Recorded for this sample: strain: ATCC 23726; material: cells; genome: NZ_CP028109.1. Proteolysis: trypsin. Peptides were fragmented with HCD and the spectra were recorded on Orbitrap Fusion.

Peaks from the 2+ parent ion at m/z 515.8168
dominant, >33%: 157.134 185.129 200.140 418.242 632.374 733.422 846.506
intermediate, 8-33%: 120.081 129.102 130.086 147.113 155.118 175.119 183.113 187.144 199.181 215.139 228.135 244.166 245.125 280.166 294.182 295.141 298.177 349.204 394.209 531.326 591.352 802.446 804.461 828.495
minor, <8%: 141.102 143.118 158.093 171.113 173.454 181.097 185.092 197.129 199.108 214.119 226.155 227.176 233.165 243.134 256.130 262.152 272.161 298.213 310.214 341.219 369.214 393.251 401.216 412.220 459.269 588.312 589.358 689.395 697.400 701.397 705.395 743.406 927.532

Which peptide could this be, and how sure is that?
AILTTIGVSR, 0.99

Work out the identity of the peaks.
157.134: a2, 733.422: y7, 846.506: y8, 185.129: b2, 632.374: y6, 418.242: y4, 531.326: y5, 187.144: internal LT-CO, 199.181: internal IL-CO, 215.139: internal LT, 175.119: y1, 245.125: y2-NH3, 828.495: y8-H2O, 227.176: internal IL, 298.213: b3, 262.152: y2, 401.216: y4-NH3, 197.129: internal LT-H2O, 158.093: y1-NH3, 272.161: internal TIG, 171.113: internal IG, 143.118: internal IG-CO
Another precursor seems to contribute: NIVNPTVFK [z=2] - 147.113: y1, 228.135: b2, 294.182: y2, 393.251: y3, 591.352: y5, 705.395: y6, 804.461: y7